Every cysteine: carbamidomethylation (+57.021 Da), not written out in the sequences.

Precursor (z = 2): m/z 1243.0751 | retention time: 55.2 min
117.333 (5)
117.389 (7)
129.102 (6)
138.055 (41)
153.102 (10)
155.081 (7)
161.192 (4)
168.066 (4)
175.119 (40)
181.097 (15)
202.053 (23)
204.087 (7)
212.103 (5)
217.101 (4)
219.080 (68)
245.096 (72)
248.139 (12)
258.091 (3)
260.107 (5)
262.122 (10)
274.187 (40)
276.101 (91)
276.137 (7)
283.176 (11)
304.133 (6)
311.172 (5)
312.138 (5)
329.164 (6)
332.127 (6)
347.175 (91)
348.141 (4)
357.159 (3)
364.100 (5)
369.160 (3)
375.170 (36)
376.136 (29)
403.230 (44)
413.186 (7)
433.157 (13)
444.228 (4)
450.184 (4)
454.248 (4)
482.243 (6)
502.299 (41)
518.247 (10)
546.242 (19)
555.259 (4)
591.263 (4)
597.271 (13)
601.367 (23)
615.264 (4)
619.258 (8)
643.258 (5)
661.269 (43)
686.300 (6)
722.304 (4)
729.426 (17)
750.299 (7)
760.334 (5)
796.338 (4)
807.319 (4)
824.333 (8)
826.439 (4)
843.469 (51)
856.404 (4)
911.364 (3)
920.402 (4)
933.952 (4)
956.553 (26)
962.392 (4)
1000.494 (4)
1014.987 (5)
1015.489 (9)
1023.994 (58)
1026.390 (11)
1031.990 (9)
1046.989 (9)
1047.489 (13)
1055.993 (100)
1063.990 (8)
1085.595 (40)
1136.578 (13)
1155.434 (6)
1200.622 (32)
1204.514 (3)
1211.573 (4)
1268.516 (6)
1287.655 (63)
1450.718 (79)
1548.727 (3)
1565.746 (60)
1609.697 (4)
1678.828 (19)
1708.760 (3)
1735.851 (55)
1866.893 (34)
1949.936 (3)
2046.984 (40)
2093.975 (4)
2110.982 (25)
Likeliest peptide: AM[Oxidation]GVPM[Oxidation]MGLDYSDEINQVVEVR
Chance of being right: 99%
Modified residues: oxidation on M2 and oxidation on M6
Elemental formula: C104H169N27O37S3
Calculated mass: 2484.1335 Da
Precursor mass error: +0.9 ppm
Backbone bonds with an ion: 19 of 21
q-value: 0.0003
Protein: Pregnancy zone protein (Pzp, Q61838)
Observed mass: 2484.136 Da
Residues the ladder does not order: A1-M2, P5-M6
Ions assigned: 1055.99 y18²⁺, 276.10 b3, 347.18 a4, 1450.72 y12, 245.10 internal-PM[Oxidation], 219.08 b2, 1287.66 y11, 1565.75 y13, 1023.99 y18-CH4SO²⁺, 1735.85 y15, 843.47 y7, 403.23 y3, 661.27 internal-PM[Oxidation]MGLD, 502.30 y4, 175.12 y1, 2046.98 y18-CH4SO, 1085.60 y9, 274.19 y2, 375.17 b4, 1866.89 y16, 1200.62 y10, 376.14 internal-PM[Oxidation]M, 956.55 y8, 2110.98 y18, 601.37 y5, 546.24 internal-PM[Oxidation]MGL, 1678.83 y14, 729.43 y6, 1047.49 y18-NH3²⁺, 433.16 internal-PM[Oxidation]MG, 1046.99 y18-H2O²⁺, 619.26 b6, 155.08 b2-CH4SO, 750.30 b7, 686.30 b7-CH4SO, 304.13 internal-M[Oxidation]GV, 311.17 b4-CH4SO, 212.10 b3-CH4SO, 856.40 b9-CH4SO, 217.10 internal-PM[Oxidation]-CO, 722.30 a7, 920.40 b9, 555.26 b6-CH4SO, 807.32 b8, 933.95 y16²⁺, 591.26 a6, 826.44 y7-NH3, 258.09 b3-H2O, 1548.73 y13-NH3, 357.16 b4-H2O, 1949.94 y17-CH4SO

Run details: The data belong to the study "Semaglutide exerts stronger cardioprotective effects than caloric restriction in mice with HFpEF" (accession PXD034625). The specimen is from Mus musculus. Experimental condition: material: blood plasma. Proteins were subjected to digestion with trypsin. Fragmented by HCD.